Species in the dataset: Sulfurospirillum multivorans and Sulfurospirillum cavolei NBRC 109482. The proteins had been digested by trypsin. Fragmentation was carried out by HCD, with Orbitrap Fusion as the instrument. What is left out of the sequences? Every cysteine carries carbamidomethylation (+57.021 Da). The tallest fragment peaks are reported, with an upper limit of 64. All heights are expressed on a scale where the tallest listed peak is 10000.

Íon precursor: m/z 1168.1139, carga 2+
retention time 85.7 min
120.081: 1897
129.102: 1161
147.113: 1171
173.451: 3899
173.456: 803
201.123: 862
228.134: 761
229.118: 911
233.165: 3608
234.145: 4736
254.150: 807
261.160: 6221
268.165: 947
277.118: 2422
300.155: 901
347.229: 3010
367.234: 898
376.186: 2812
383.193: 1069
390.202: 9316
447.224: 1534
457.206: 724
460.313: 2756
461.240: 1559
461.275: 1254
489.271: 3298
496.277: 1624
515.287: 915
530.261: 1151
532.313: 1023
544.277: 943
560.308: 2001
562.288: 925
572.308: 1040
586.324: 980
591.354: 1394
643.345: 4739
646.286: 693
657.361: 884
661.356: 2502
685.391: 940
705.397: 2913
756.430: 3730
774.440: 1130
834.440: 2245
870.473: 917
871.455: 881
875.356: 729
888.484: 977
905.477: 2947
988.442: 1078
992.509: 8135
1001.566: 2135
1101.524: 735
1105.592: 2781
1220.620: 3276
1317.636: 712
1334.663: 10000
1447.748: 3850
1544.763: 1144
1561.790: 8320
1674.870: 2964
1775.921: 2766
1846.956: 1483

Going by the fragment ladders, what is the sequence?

A precursor at m/z 1168.1139 with charge 2+ means a neutral mass of 2334.213 Da.

y ions read from the C-terminal end; the starting point is water plus a proton (19.018):
y1 147.113: +128.095 = K
y2 234.145: +87.032 = S
y3 347.229: +113.084 = L/I
y4 460.313: +113.084 = L/I
y5 591.354: +131.041 = M
y6 705.397: +114.043 = N
y7 834.440: +129.043 = E
y8 905.477: +71.037 = A
y9 992.509: +87.032 = S
y10 1105.592: +113.083 = L/I
y11 1220.620: +115.028 = D
y12 1334.663: +114.043 = N
y13 1447.748: +113.085 = L/I
y14 1561.790: +114.042 = N
y15 1674.870: +113.080 = L/I
y16 1775.921: +101.051 = T
y17 1846.956: +71.035 = A
The last y ion falls 488.26 short of MH+, which corresponds to a stretch of undetermined residues

Reading from the N-terminal end, the b series starts at a proton (1.007):
b2 261.160: +260.153 = a gap (could be F + L/I, in either order)
b3 390.202: +129.042 = E
b4 489.271: +99.069 = V
b5 560.308: +71.037 = A
b6 661.356: +101.048 = T
b7 774.440: +113.084 = L/I
b8 888.484: +114.044 = N
b9 1001.566: +113.082 = L/I

These singly charged ions give only part of the sequence: <gap 260.153>EVATLNLNDLSAENMLLSK. L is written for L/I.

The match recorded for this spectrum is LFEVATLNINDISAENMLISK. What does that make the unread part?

260.153 Da is LF, whose residues add up to 260.152.
Total: 2334.214 Da calculated, 2334.213 Da from the precursor.

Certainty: 99%
Assignments:
mz,ion
120.081,imm F
129.102,y1-H2O
147.113,y1
201.123,int(IS)
228.134,int(LN)
229.118,int(EV)
233.165,a2
234.145,y2
261.160,b2
277.118,int(FE)
300.155,int(EVA)
347.229,y3
376.186,int(FEV)
390.202,b3
447.224,int(FEVA)
457.206,int(NIND)
460.313,y4
461.275,a4
489.271,b4
532.313,a5
560.308,b5
591.354,y5
643.345,b6-H2O
661.356,b6
705.397,y6
756.430,b7-H2O
774.440,b7
834.440,y7
870.473,b8-H2O
871.455,b8-NH3
888.484,b8
905.477,y8
992.509,y9
1001.566,b9
1105.592,y10
1220.620,y11
1317.636,y12-NH3
1334.663,y12
1447.748,y13
1544.763,y14-NH3
1561.790,y14
1674.870,y15
1775.921,y16
1846.956,y17